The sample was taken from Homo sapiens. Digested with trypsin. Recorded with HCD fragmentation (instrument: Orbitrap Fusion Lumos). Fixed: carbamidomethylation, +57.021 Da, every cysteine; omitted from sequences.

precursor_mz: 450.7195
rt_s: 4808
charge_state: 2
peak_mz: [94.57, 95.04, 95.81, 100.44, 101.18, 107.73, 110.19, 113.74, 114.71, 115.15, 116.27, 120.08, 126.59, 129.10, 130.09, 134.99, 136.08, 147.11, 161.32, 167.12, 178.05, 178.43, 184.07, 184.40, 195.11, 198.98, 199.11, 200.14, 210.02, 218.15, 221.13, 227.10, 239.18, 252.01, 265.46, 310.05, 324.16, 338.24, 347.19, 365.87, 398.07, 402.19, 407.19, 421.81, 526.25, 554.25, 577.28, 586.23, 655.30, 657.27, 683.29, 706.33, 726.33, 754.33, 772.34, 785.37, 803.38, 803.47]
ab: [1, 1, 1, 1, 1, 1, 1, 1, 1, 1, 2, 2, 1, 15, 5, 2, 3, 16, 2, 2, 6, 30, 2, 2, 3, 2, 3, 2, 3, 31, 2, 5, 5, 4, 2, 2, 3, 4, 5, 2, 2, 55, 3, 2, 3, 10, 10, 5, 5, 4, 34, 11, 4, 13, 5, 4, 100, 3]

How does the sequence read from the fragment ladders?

A neutral mass of 899.424 Da follows from the precursor at m/z 450.7195 with charge 2+.

y ladder, starting at 19.018 for water plus a proton, read from the C-terminus:
y1 147.11: +128.09 = K
y2 218.15: +71.04 = A
y3 347.19: +129.04 = E
y5 577.28: +230.09 = a gap consistent with E + T, or M + V
y6 706.33: +129.05 = E
y7 803.38: +97.05 = P
Interval from the last y ion to the full peptide (MH+): 97.05 = P

b ladder, starting at 1.007 for a proton, read from the N-terminus:
b2 195.11: +194.10 = a gap consistent with P + P
b3 324.16: +129.05 = E
b5 554.25: +230.09 = a gap consistent with E + T, or M + V
b6 683.29: +129.04 = E
b7 754.33: +71.04 = A
What remains between the final b ion and the whole peptide (MH+, less water)? 128.09 = K

Sequence with mass gaps: PPE(230.09 Da)EAK.

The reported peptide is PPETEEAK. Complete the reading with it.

Gap 230.09 -> TE (230.090)
Peptide mass: 899.424 Da (calculated).

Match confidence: confident, 99%
Annotation: 147.11: y1+ | 218.15: y2+ | 347.19: y3+ | 577.28: y5+ | 706.33: y6+ | 803.38: y7+ | 402.19: y7++ | 195.11: b2+ | 324.16: b3+ | 554.25: b5+ | 683.29: b6+ | 754.33: b7+ | 129.10: y1-H2O+ | 130.09: y1-NH3+ | 200.14: y2-H2O+ | 785.37: y7-H2O+ | 407.19: b4-H2O+ | 167.12: a2+ | 526.25: a5+ | 655.30: a6+ | 726.33: a7+ | 199.11: internal PE-CO | 227.10: internal PE | 586.23: internal PETEE | 657.27: internal PETEEA